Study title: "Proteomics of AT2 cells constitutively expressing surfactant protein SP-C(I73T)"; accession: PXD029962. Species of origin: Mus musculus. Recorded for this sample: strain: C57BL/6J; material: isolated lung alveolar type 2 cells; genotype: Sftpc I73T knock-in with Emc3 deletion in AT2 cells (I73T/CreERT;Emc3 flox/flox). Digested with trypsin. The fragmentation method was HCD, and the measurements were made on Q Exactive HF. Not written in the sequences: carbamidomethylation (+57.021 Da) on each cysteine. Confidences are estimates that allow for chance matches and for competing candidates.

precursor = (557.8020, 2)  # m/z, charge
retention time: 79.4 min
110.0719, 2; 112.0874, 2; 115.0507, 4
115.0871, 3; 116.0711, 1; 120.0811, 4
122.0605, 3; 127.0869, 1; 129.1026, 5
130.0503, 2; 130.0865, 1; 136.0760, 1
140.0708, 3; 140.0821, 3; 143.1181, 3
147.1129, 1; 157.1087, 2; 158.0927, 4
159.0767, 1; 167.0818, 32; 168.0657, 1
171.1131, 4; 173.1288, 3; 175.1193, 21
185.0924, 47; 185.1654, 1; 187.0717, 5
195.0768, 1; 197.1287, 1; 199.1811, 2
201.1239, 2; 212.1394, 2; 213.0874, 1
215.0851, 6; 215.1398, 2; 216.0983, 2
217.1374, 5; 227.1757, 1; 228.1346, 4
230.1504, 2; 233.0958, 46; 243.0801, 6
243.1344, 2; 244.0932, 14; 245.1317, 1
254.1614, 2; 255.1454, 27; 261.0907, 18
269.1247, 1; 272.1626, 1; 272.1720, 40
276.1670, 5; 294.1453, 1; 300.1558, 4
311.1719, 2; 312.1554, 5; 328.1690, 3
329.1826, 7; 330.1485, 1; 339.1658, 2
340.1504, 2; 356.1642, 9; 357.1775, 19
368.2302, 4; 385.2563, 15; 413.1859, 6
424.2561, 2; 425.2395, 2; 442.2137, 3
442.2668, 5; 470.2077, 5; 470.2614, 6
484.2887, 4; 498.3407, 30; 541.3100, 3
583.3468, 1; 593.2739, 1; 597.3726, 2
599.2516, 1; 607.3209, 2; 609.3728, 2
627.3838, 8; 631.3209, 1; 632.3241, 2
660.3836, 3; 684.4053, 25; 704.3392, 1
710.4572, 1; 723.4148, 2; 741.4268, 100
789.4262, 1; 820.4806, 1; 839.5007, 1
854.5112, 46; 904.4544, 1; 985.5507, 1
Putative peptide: EMLGGEIIPR
Probability correct: 99%
Next best: none
Modifications: none; Calculated monoisotopic mass: 1113.5852 Da; Precursor error: +3.8 ppm; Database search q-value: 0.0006; Protein: DNA damage-binding protein 1 (Ddb1, Q3U1J4); Location: 580-589; Measured neutral mass: 1113.589 Da; Order taken from the database: none
Peak identities:
- 741.4268: y7
- 854.5112: y8
- 233.0958: a2
- 272.1720: y2
- 498.3407: y4
- 255.1454: y2-NH3
- 684.4053: y6
- 175.1193: y1
- 357.1775: internal-LGGE
- 261.0907: b2
- 385.2563: y3
- 244.0932: internal-GGE
- 356.1642: b3-H2O
- 627.3838: y5
- 243.0801: b2-H2O
- 413.1859: b4-H2O
- 187.0717: internal-GE
- 217.1374: internal-ML-CO
- 470.2077: b5-H2O
- 171.1131: internal-LG
- 158.0927: y1-NH3
- 228.1346: internal-LGG
- 300.1558: internal-GEI
- 115.0507: internal-GG
- 368.2302: y3-NH3
- 143.1181: internal-LG-CO
- 243.1344: internal-EI
- 254.1614: y2-H2O
- 609.3728: y5-H2O
- 723.4148: y7-H2O
- 112.0874: R-NH3 immonium
- 199.1811: internal-II-CO
- 215.1398: internal-EI-CO
- 157.1087: y1-H2O
- 245.1317: internal-ML
- 599.2516: b6-H2O
- 227.1757: internal-II
- 985.5507: y9
- 159.0767: internal-GE-CO
Apparently also in the isolation window: IRVDILENQAMDTR (3+, m/z 558.63): y2 276.1670, b4 484.2887, y5 593.2739, b5 597.3726, b6 710.4572, b7 839.5007